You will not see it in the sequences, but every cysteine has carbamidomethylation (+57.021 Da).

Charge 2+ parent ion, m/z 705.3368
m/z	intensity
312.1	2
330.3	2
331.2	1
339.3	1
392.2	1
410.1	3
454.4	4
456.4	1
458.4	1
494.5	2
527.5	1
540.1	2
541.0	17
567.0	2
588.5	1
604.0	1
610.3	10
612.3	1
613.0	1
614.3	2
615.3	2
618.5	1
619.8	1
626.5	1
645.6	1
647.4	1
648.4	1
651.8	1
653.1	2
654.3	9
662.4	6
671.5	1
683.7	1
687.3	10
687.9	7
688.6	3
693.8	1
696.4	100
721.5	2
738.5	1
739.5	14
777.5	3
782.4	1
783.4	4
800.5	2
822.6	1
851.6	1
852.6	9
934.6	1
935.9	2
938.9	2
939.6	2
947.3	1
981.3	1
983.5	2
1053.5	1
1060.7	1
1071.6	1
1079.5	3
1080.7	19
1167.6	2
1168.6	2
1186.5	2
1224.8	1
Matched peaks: 454.4 (y4); 610.3 (y6 +GV); 739.5 (y7 +E); 852.6 (y8 +I); 1080.7 (y10 +PM); 541.0 (y10^2); 1167.6 (y11 +S); 330.3 (b4); 800.5 (b8); 721.5 (y7-H2O); 654.3 (b7-NH3); 783.4 (b8-NH3); 1168.6 (b12-H2O); 696.4 (prec-H2O^2)
Suggested sequence: QGGSPMIEGVDDAK[Label:13C(6)]
Confidence: confident, 99%
Mods: a heavy SILAC label on K14; Mass error: -0.7 ppm; Explained intensity: 67%; Backbone bonds with an ion: 6 of 13; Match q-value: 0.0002; Protein match: Unconventional myosin-Va (Myo5a, Q99104); Taxon: Mus musculus; Measured neutral mass: 1408.659 Da; Residues whose order the peaks leave open: Q1-G3, P5-M6, G9-V10, D11-K14

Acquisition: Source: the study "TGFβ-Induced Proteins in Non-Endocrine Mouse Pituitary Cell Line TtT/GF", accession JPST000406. Sample organism: Mus musculus. The sample: strain: TtT/GF; material: cultured cells; silac mix: vehicle (light) and TGFβ (heavy); fraction: fraction 2. Digestion protease: trypsin. Acquired on LTQ Orbitrap. Fragment masses are of low resolution, good to about 0.5 m/z.